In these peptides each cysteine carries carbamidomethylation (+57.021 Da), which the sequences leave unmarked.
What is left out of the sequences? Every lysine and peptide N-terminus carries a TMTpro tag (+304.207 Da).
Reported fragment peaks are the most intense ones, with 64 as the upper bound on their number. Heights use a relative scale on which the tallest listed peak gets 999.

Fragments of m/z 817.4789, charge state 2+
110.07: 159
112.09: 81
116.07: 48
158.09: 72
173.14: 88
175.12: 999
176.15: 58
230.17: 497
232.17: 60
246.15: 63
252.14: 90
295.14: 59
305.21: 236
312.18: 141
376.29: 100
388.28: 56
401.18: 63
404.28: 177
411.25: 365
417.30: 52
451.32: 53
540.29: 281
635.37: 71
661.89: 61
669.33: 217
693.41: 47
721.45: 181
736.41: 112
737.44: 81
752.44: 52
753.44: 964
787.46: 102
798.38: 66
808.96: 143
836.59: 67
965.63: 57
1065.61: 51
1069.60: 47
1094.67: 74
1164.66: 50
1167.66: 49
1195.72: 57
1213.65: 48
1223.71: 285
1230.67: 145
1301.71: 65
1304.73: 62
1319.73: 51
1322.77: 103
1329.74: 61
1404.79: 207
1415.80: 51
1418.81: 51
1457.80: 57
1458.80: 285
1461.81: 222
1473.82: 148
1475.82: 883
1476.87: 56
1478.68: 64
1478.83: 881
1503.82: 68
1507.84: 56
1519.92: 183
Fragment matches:
| m/z | ion |
|---|---|
| 175.12 | y1+ +R |
| 312.18 | y2+ +H |
| 411.25 | y3+ +V |
| 540.29 | y4+ +E |
| 669.33 | y5+ +E |
| 798.38 | y6+ +E |
| 1230.67 | y7+ +K |
| 404.28 | b1+ +V |
| 836.59 | b2+ +K |
| 965.63 | b3+ +E |
| 1094.67 | b4+ +E |
| 1223.71 | b5+ +E |
| 1322.77 | b6+ +V |
| 661.89 | b6++ |
| 158.09 | y1-NH3+ |
| 1213.65 | y7-NH3+ |
| 376.29 | a1+ |
| 1195.72 | a5+ |
| 808.96 | precursor-NH3++ |
| 110.07 | imm H |
| 112.09 | imm R-NH3 |
| 305.21 | tag ion |
Suggested sequence: VKEEEVHR (confidence 99%)
Chemical formula: C59[13C]14H122N16[15N]4O21 | Monoisotopic mass: 1632.9444 Da | Precursor mass error: -0.7 ppm | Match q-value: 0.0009 | Neutral mass: 1632.943 Da

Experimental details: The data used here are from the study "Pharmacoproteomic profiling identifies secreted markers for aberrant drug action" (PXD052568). Organism: Homo sapiens. Sample details: strain: HepaRG. Protease used: trypsin.